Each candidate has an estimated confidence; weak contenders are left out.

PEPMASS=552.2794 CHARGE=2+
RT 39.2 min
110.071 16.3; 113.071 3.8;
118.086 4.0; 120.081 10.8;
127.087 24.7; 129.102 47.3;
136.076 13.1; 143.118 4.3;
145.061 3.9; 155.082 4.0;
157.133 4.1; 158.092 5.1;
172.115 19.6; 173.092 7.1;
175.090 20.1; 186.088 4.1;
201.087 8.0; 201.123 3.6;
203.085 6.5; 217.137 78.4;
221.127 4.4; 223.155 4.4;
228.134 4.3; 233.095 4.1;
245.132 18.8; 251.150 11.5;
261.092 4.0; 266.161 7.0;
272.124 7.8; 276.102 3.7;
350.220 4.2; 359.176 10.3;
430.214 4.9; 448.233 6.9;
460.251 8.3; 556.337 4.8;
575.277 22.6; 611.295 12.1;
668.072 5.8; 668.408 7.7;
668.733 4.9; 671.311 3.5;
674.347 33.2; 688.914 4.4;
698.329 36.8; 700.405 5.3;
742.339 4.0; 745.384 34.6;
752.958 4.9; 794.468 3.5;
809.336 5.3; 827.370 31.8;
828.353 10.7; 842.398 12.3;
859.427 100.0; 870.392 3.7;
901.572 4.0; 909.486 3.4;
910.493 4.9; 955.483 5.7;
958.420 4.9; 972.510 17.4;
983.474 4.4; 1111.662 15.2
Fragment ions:
y1+	118.086
int(NA-CO)	158.092
int(NA)	186.088
a2+	217.137
int(LN)	228.134
b2+	245.132
b3+	359.176
b4+	430.214
y4+	460.251
y5+	575.277
y6+	674.347
y7+	745.384
y8-NH3+	842.398
y8+	859.427
y9-NH3+	955.483
y9+	972.510
Rank 1: MLNAVDRDAV, probability 99%
Calculated mass: 1102.5441 Da
Bond coverage: 7 of 9
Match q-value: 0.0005
Protein: Proteasome subunit beta type-3 (PSMB3, P49720)
Residues: 171-180
Neutral mass: 1102.544 Da
Order taken from the database: R7-A9

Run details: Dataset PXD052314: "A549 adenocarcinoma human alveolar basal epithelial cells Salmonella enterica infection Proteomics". The study covers Escherichia coli and Homo sapiens. Experimental condition: strain: A549; material: cells. Sample preparation did not include digestion with a protease. MS/MS on Orbitrap Exploris 480, fragmentation by HCD.